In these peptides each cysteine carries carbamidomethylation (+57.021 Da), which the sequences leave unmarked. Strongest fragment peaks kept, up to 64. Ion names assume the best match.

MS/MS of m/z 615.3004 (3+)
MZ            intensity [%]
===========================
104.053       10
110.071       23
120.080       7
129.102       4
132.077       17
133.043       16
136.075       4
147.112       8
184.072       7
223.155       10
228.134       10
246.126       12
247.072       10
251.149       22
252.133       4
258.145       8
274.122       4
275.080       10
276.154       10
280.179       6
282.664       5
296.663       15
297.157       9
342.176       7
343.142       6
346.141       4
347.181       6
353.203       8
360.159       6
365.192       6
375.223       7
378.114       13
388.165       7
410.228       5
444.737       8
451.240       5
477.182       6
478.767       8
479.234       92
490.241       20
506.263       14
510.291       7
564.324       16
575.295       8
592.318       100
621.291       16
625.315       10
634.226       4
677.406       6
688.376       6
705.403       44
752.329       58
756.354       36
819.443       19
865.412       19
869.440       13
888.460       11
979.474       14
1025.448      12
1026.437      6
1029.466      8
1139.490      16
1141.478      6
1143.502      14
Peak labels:
m/z 104.053: immonium M
m/z 110.071: immonium H
m/z 129.102: y1-H2O
m/z 133.043: immonium C(cam)
m/z 147.112: y1
m/z 223.155: a2
m/z 228.134: int LN
m/z 246.126: int CI-CO
m/z 247.072: int MD
m/z 251.149: b2
m/z 258.145: y2-H2O
m/z 274.122: int CI
m/z 275.080: int NC
m/z 276.154: y2
m/z 296.663: b5^2
m/z 342.176: int LNN
m/z 346.141: int DMV
m/z 347.181: b3-H2O
m/z 353.203: b6^2
m/z 360.159: int IMD
m/z 365.192: b3
m/z 375.223: y3
m/z 378.114: int MDM
m/z 388.165: int LNC
m/z 410.228: b7^2
m/z 451.240: a4
m/z 477.182: int MDMV
m/z 479.234: b4
m/z 490.241: b8^2
m/z 506.263: y4
m/z 564.324: a5
m/z 575.295: b5-NH3
m/z 592.318: b5
m/z 621.291: y5
m/z 677.406: a6
m/z 688.376: b6-NH3
m/z 705.403: b6
m/z 752.329: y6
m/z 819.443: b7
m/z 865.412: y7
m/z 979.474: b8
m/z 1025.448: y8
m/z 1139.490: y9
Plausible peptides:
  HLNNLLNCIMDMVEK, 99%
PTMs: only the fixed ones | Formula: C77H130N22O24S3 | Error: +0.2 ppm | Protein: Protein CBFA2T3 (CBFA2T3, O75081) | Protein's organism: Homo sapiens | Measured neutral mass: 1842.879 Da | Order not shown by the fragments: H1-L2

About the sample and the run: The biological source of the sample is Homo sapiens. Recorded for this sample: extract: diGly (K-epsilon-GG) ubiquitin remnant enrichment; method: triplex SILAC (light/medium/heavy), basic reversed-phase fractionation, Q Exactive; silac mix: light lenalidomide 1 uM, medium lenalidomide 0.1 uM, heavy DMSO; fraction: 8. enzyme=trypsin. Fragmentation used: HCD.